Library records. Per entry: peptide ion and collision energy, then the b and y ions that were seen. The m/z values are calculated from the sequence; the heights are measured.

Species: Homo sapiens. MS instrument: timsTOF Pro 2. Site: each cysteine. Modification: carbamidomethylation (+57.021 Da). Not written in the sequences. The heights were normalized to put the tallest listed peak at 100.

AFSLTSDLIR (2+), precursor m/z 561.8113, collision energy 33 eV
> 219.11;100 [b2]
> 401.29;46 [y3]
> 516.31;59 [y4]
> 603.35;82 [y5]
> 704.39;79 [y6]
> 904.51;68 [y8]

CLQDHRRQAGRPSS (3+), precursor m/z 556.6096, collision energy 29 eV
> 274.12;49 [b2]
> 507.78;64 [y9^2]
> 576.31;100 [y10^2]
> 633.82;60 [y11^2]
> 654.27;18 [b5]
> 689.85;98 [b11^2]
> 697.85;71 [y12^2]

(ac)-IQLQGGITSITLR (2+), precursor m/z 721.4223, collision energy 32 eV
> 288.20;95 [y2]
> 502.33;78 [y4]
> 589.37;100 [y5]
> 639.35;88 [b6]
> 853.48;87 [b8]
> 940.51;40 [b9]
> 1154.64;47 [b11]
> 1267.73;61 [b12]

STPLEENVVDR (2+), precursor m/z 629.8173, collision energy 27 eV
> 399.22;100 [b4]
> 602.33;56 [y5]
> 657.31;46 [b6]
> 731.37;50 [y6]
> 860.41;64 [y7]
> 870.42;62 [b8]
> 973.49;35 [y8]
> 1070.55;79 [y9]

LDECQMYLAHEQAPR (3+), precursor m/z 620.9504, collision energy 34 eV
> 358.16;36 [b3]
> 369.19;54 [y6^2]
> 461.25;36 [y8^2]
> 471.27;71 [y4]
> 542.78;30 [y9^2]
> 600.31;52 [y5]
> 608.30;100 [y10^2]
> 672.33;60 [y11^2]
> 737.37;38 [y6]
> 752.35;61 [y12^2]
> 808.41;14 [y7]
> 816.87;53 [y13^2]
> 874.38;65 [y14^2]
> 921.49;63 [y8]
> 940.35;17 [b7]
> 1084.55;27 [y9]
> 1215.59;26 [y10]

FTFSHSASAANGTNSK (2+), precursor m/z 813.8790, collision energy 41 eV
> 620.30;23 [y6]
> 691.34;51 [y7]
> 762.37;81 [y8]
> 920.44;84 [y10]
> 936.42;100 [b9]
> 1007.48;37 [y11]

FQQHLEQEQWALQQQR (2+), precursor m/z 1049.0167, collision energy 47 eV
> 541.25;100 [b4]
> 654.34;42 [b5]
> 672.38;74 [y5]
> 743.42;47 [y6]
> 911.44;8 [b7]
> 1186.60;52 [y9]

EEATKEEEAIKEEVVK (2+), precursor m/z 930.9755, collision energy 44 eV
> 259.09;81 [b2]
> 345.25;79 [y3]
> 431.18;33 [b4]
> 603.33;40 [y5]
> 688.31;60 [b6]
> 731.43;100 [y6]
> 817.36;79 [b7]
> 844.51;48 [y7]
> 915.55;60 [y8]
> 946.40;65 [b8]
> 1044.59;71 [y9]
> 1258.62;54 [b11]
> 1302.68;44 [y11]
> 1430.77;48 [y12]